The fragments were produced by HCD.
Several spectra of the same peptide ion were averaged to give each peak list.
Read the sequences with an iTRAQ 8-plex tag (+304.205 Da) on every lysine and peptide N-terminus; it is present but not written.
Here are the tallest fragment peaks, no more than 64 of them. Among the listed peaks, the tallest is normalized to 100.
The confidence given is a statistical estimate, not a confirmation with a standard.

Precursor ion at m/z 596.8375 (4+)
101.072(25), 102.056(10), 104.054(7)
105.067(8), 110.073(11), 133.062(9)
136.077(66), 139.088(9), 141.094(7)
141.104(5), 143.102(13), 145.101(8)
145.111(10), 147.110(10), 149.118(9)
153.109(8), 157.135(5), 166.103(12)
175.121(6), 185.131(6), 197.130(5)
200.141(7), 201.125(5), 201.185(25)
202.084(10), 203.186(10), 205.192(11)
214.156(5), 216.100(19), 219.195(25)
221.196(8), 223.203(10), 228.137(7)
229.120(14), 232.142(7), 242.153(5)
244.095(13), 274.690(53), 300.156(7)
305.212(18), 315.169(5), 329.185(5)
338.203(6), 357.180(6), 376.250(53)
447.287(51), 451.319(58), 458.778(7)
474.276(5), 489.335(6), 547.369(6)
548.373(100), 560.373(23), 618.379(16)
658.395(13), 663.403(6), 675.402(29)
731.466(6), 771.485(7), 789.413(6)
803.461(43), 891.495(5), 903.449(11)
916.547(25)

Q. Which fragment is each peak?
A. y1+ at 451.319; y2+ at 548.373; y2++ at 274.690; y3+ at 663.403; b1+ at 376.250; b2+ at 447.287; b3+ at 560.373; b4+ at 675.402; b5+ at 803.461; b6+ at 916.547; AL-CO internal at 157.135; AL internal at 185.131; NL-CO internal at 200.141; LS internal at 201.125; SN internal at 202.084; QL-CO internal at 214.156; SQ internal at 216.100; NL internal at 228.137; LD internal at 229.120; QL internal at 242.153; DQ internal at 244.095; ALD internal at 300.156; LSN internal at 315.169; SQL internal at 329.185; LDQ internal at 357.180; immonium Q at 101.072; immonium Y at 136.077; tag ion at 305.212

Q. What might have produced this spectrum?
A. AALDQLYSQLSNLDPK - near certain, 99%

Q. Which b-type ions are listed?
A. b1, b2, b3, b4, b5 and b6.

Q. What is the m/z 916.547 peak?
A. m/z 916.547, ion b6+, the first 6 residues (AALDQL), charge 1+.